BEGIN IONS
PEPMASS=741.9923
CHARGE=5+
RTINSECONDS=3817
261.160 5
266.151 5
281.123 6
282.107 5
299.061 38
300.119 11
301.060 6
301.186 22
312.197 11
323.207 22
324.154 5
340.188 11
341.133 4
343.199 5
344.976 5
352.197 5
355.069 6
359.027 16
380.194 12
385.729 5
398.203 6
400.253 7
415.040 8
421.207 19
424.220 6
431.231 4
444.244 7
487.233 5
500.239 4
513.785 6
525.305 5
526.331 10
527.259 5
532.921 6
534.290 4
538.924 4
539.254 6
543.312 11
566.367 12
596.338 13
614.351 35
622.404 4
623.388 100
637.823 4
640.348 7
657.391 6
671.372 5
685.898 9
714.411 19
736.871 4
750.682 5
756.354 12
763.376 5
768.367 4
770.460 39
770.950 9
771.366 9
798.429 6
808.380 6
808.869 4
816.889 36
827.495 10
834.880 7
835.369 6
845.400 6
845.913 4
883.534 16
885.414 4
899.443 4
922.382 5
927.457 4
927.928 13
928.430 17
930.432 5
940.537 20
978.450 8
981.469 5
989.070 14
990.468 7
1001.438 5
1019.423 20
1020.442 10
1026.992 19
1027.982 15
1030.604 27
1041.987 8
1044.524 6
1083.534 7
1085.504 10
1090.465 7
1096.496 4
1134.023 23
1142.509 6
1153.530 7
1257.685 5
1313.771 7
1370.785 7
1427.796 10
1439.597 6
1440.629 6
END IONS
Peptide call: VDKTVAPSTC(+57.02)SKPTC(+57.02)PPPELLGGPSVFIFPPKPK(+57.02) 0.55; VDKTVAPSTC(+57.02)SKPTC(+57.02)PPPELLGGPSVFIFPPK(+57.02)PK 0.10
Peak labels (first sequence): 261.160 is int. FI; 301.186 is y2; 312.197 is y5(2+); 323.207 is int. PPK; 324.154 is int. PPE; 340.188 is int. PEL; 343.199 is b3; 385.729 is y6(2+); 400.253 is int. KTVA; 421.207 is int. PPPE; 431.231 is int. PSVF; 444.244 is b4; 487.233 is int. KPTC(+57.02); 525.305 is b5-H2O; 526.331 is y4; 534.290 is int. PPPEL; 543.312 is b5; 596.338 is b6-H2O; 614.351 is b6; 623.388 is y5; 637.823 is b12(2+); 657.391 is y11(2+); 685.898 is y12(2+); 714.411 is y13(2+); 736.871 is b14(2+); 770.460 is y6; 770.950 is y14(2+); 798.429 is b8; 808.380 is b15-NH3(2+); 816.889 is b15(2+); 827.495 is y15(2+); 883.534 is y7; 940.537 is y17(2+); 989.070 is y18(2+); 1026.992 is b19(2+); 1030.604 is y8; 1083.534 is b20(2+); 1313.771 is y11; 1370.785 is y12; 1427.796 is y13

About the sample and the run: organism=Mus musculus. Recorded for this sample: strain: C57BL/6; material: forebrain; time: postnatal day 0; genotype: Mettl14 conditional knockout (Nestin-Cre); treatment: IgG control pull-down; extract: co-immunoprecipitation, in-gel digest. Digestion enzyme: trypsin. Instrument and fragmentation method: Q Exactive Plus, HCD.